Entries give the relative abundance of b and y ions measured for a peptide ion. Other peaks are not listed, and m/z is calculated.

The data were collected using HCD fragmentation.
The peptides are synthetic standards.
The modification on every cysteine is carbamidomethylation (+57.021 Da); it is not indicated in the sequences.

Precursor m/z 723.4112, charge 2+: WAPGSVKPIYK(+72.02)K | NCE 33
147.113 (rel. 20) y(1)
258.124 (rel. 13) b(2)
347.229 (rel. 15) y(2)
510.292 (rel. 7) y(3)
517.816 (rel. 7) y(8)(2+)
546.327 (rel. 8) y(9)(2+)
594.853 (rel. 100) y(10)(2+)
630.372 (rel. 11) y(11)(2+)
720.429 (rel. 46) y(5)
848.524 (rel. 14) y(6)
1034.625 (rel. 8) y(8)
1091.646 (rel. 11) y(9)
1188.699 (rel. 28) y(10)

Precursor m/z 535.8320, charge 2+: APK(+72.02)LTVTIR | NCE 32
169.097 (rel. 17) b(2)
175.119 (rel. 29) y(1)
288.203 (rel. 6) y(2)
369.213 (rel. 50) b(3)
389.251 (rel. 9) y(3)
392.234 (rel. 3) b(7)(2+)
451.787 (rel. 1) y(7)(2+)
482.297 (rel. 4) b(4)
488.319 (rel. 9) y(4)
500.313 (rel. 100) y(8)(2+)
589.367 (rel. 50) y(5)
702.451 (rel. 50) y(6)
902.567 (rel. 30) y(7)
999.620 (rel. 3) y(8)

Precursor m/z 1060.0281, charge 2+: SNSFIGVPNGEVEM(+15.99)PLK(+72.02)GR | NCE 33
175.119 (rel. 49) y(1)
202.082 (rel. 16) b(2)
232.140 (rel. 9) y(2)
289.114 (rel. 14) b(3)
436.183 (rel. 7) b(4)
642.393 (rel. 21) y(5)
707.853 (rel. 15) y(12)(2+)
789.429 (rel. 6) y(6)
918.471 (rel. 10) y(7)
1017.540 (rel. 9) y(8)
1203.604 (rel. 6) y(10)
1317.647 (rel. 11) y(11)
1414.699 (rel. 100) y(12)
1570.789 (rel. 18) y(14)

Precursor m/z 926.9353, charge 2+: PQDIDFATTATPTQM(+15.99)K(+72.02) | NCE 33
226.119 (rel. 100) b(2)
454.230 (rel. 6) b(4)
569.257 (rel. 18) b(5)
595.276 (rel. 8) y(4)
692.328 (rel. 4) y(5)
1284.614 (rel. 12) y(11)
1399.641 (rel. 9) y(12)

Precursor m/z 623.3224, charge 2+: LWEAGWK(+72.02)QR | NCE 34
175.119 (rel. 15) y(1)
300.171 (rel. 28) b(2)
303.178 (rel. 6) y(2)
373.701 (rel. 1) y(5)(2+)
429.213 (rel. 5) b(3)
500.250 (rel. 1) b(4)
503.294 (rel. 15) y(3)
566.780 (rel. 1) y(8)(2+)
689.373 (rel. 10) y(4)
746.394 (rel. 38) y(5)
817.432 (rel. 59) y(6)
943.467 (rel. 1) b(7)
946.474 (rel. 100) y(7)
1071.526 (rel. 1) b(8)
1132.553 (rel. 9) y(8)

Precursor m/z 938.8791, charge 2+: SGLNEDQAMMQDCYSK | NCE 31
145.061 (rel. 2) b(2)
147.113 (rel. 7) y(1)
234.145 (rel. 8) y(2)
258.145 (rel. 19) b(3)
372.188 (rel. 7) b(4)
397.208 (rel. 100) y(3)
501.230 (rel. 1) b(5)
531.706 (rel. 2) y(8)(2+)
557.239 (rel. 36) y(4)
567.225 (rel. 2) y(9)(2+)
616.257 (rel. 8) b(6)
672.266 (rel. 12) y(5)
744.316 (rel. 1) b(7)
800.324 (rel. 19) y(6)
815.353 (rel. 3) b(8)
931.365 (rel. 17) y(7)
946.393 (rel. 4) b(9)
1062.405 (rel. 10) y(8)
1077.434 (rel. 1) b(10)
1133.442 (rel. 11) y(9)
1261.501 (rel. 1) y(10)
1376.528 (rel. 7) y(11)

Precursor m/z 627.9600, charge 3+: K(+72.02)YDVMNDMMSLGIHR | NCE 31
156.593 (rel. 1) y(2)(2+)
175.119 (rel. 79) y(1)
213.135 (rel. 7) y(3)(2+)
241.645 (rel. 5) y(4)(2+)
298.187 (rel. 21) y(5)(2+)
312.178 (rel. 26) y(2)
341.703 (rel. 10) y(6)(2+)
364.187 (rel. 13) b(2)
407.224 (rel. 9) y(7)(2+)
469.700 (rel. 13) b(7)(2+)
479.214 (rel. 33) b(3)
482.283 (rel. 60) y(4)
530.257 (rel. 6) y(9)(2+)
578.282 (rel. 33) b(4)
587.279 (rel. 13) y(10)(2+)
595.367 (rel. 23) y(5)
652.799 (rel. 1) y(11)(2+)
682.399 (rel. 100) y(6)
702.333 (rel. 3) y(12)(2+)
709.323 (rel. 23) b(5)
759.847 (rel. 7) y(13)(2+)
813.440 (rel. 52) y(7)
823.365 (rel. 3) b(6)
938.392 (rel. 25) b(7)
944.480 (rel. 10) y(8)
1059.507 (rel. 17) y(9)
1069.433 (rel. 6) b(8)
1173.550 (rel. 12) y(10)
1200.473 (rel. 1) b(9)
1304.591 (rel. 1) y(11)
1403.659 (rel. 2) y(12)

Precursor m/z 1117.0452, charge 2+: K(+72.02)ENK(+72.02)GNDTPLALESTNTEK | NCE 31
147.113 (rel. 31) y(1)
330.166 (rel. 64) b(2)
377.203 (rel. 6) y(3)
444.209 (rel. 52) b(3)
491.246 (rel. 29) y(4)
592.294 (rel. 14) y(5)
644.325 (rel. 64) b(4)
679.326 (rel. 59) y(6)
701.346 (rel. 38) b(5)
795.386 (rel. 9) y(15)(2+)
808.368 (rel. 46) y(7)
815.389 (rel. 32) b(6)
895.444 (rel. 4) y(16)(2+)
921.452 (rel. 89) y(8)
930.416 (rel. 2) b(7)
952.466 (rel. 18) y(17)(2+)
992.490 (rel. 82) y(9)
1031.464 (rel. 51) b(8)
1105.573 (rel. 29) y(10)
1202.626 (rel. 100) y(11)
1303.674 (rel. 13) y(12)
1312.638 (rel. 3) b(11)
1418.701 (rel. 41) y(13)
1532.744 (rel. 18) y(14)
1554.765 (rel. 10) b(13)
1589.765 (rel. 5) y(15)
1789.881 (rel. 5) y(16)

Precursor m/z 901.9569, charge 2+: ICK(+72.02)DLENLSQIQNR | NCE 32
175.119 (rel. 32) y(1)
274.122 (rel. 19) b(2)
289.162 (rel. 35) y(2)
417.220 (rel. 52) y(3)
474.238 (rel. 52) b(3)
529.763 (rel. 18) b(8)(2+)
530.305 (rel. 25) y(4)
658.363 (rel. 24) y(5)
702.349 (rel. 4) b(5)
745.395 (rel. 100) y(6)
757.880 (rel. 1) b(12)(2+)
831.392 (rel. 3) b(6)
858.479 (rel. 30) y(7)
972.522 (rel. 54) y(8)
1101.565 (rel. 35) y(9)
1214.649 (rel. 23) y(10)
1273.609 (rel. 3) b(10)
1329.676 (rel. 53) y(11)
1386.693 (rel. 53) b(11)
1529.792 (rel. 25) y(12)

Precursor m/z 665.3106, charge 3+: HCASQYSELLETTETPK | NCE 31
147.113 (rel. 65) y(1)
244.166 (rel. 88) y(2)
298.097 (rel. 34) b(2)
345.213 (rel. 36) y(3)
369.134 (rel. 3) b(3)
456.166 (rel. 3) b(4)
459.743 (rel. 18) y(8)(2+)
538.727 (rel. 12) b(9)(2+)
575.304 (rel. 40) y(5)
580.806 (rel. 3) y(10)(2+)
584.225 (rel. 31) b(5)
624.322 (rel. 11) y(11)(2+)
676.351 (rel. 37) y(6)
747.288 (rel. 8) b(6)
805.394 (rel. 84) y(7)
813.399 (rel. 14) y(14)(2+)
834.320 (rel. 20) b(7)
918.478 (rel. 70) y(8)
963.362 (rel. 100) b(8)
1031.562 (rel. 17) y(9)
1076.447 (rel. 43) b(9)
1160.604 (rel. 8) y(10)
1247.637 (rel. 8) y(11)

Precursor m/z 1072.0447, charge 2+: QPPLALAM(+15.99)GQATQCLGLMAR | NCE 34
175.119 (rel. 59) y(1)
226.119 (rel. 50) b(2)
323.171 (rel. 43) b(3)
436.255 (rel. 57) b(4)
507.293 (rel. 60) b(5)
620.377 (rel. 100) b(6)

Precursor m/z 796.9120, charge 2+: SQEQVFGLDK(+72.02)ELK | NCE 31
147.113 (rel. 100) y(1)
216.098 (rel. 45) b(2)
260.197 (rel. 46) y(2)
345.140 (rel. 20) b(3)
473.199 (rel. 11) b(4)
560.816 (rel. 2) y(9)(2+)
572.267 (rel. 4) b(5)
589.356 (rel. 18) y(4)
689.367 (rel. 6) y(11)(2+)
704.383 (rel. 12) y(5)
753.396 (rel. 3) y(12)(2+)
817.467 (rel. 2) y(6)
874.488 (rel. 21) y(7)
1004.468 (rel. 1) b(9)
1021.556 (rel. 36) y(8)
1120.625 (rel. 14) y(9)
1248.683 (rel. 4) y(10)
1377.726 (rel. 12) y(11)

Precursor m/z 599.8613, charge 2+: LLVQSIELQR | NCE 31
175.119 (rel. 69) y(1)
227.175 (rel. 81) b(2)
303.178 (rel. 9) y(2)
326.244 (rel. 10) b(3)
416.262 (rel. 10) y(3)
437.243 (rel. 2) y(7)(2+)
454.302 (rel. 1) b(4)
541.334 (rel. 4) b(5)
543.319 (rel. 2) y(9)(2+)
545.304 (rel. 21) y(4)
658.388 (rel. 8) y(5)
745.420 (rel. 100) y(6)
873.479 (rel. 58) y(7)
972.547 (rel. 47) y(8)